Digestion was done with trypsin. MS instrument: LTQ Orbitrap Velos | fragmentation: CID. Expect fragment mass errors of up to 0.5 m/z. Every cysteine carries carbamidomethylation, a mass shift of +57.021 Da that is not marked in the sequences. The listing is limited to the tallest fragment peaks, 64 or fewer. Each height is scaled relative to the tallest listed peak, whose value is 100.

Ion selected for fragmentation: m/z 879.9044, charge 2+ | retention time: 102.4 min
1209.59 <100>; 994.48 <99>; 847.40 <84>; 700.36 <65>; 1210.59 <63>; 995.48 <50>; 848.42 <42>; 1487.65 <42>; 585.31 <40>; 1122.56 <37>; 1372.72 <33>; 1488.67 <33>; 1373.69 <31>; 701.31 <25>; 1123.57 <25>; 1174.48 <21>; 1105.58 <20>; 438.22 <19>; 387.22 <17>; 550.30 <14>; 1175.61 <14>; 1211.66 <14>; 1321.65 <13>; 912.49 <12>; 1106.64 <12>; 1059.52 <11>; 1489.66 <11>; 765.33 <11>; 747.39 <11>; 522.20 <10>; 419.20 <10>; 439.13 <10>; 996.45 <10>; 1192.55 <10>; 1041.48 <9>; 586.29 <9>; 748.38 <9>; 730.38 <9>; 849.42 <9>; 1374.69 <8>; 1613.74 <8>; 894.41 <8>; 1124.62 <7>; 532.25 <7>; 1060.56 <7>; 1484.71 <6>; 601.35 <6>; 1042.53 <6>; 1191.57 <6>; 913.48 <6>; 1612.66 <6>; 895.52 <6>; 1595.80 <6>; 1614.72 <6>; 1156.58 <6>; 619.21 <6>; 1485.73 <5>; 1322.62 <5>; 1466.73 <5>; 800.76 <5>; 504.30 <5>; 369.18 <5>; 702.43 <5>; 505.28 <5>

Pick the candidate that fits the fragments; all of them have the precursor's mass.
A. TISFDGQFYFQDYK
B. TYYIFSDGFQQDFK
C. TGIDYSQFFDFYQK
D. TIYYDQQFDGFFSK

C, peptide TGIDYSQFFDFYQK. Matched ions (b and y): 4 for A, 2 for B, 19 for C and 7 for D.

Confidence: 0.99
Peak annotations: 369.18 [b4-H2O], 387.22 [b4], 438.22 [y3], 522.20 [a5], 532.25 [b5-H2O], 550.30 [b5], 585.31 [y4], 586.29 [y4 M+1], 619.21 [b6-H2O], 700.36 [y5], 701.31 [y5 M+1], 747.39 [b7-H2O], 765.33 [b7], 800.76 [y12 2+], 847.40 [y6], 848.42 [y6 M+1], 894.41 [b8-H2O], 912.49 [b8], 913.48 [b8 M+1], 994.48 [y7], 995.48 [y7 M+1], 1041.48 [b9-H2O], 1059.52 [b9], 1060.56 [b9 M+1], 1105.58 [y8-NH3], 1106.64 [y8-NH3 M+1], 1122.56 [y8], 1123.57 [y8 M+1], 1156.58 [b10-H2O], 1174.48 [b10], 1175.61 [b10 M+1], 1191.57 [y9-H2O], 1192.55 [y9-NH3], 1209.59 [y9], 1210.59 [y9 M+1], 1321.65 [b11], 1322.62 [b11 M+1], 1372.72 [y10], 1373.69 [y10 M+1], 1466.73 [b12-H2O], 1484.71 [b12], 1485.73 [b12 M+1], 1487.65 [y11], 1488.67 [y11 M+1], 1595.80 [b13-NH3], 1612.66 [b13]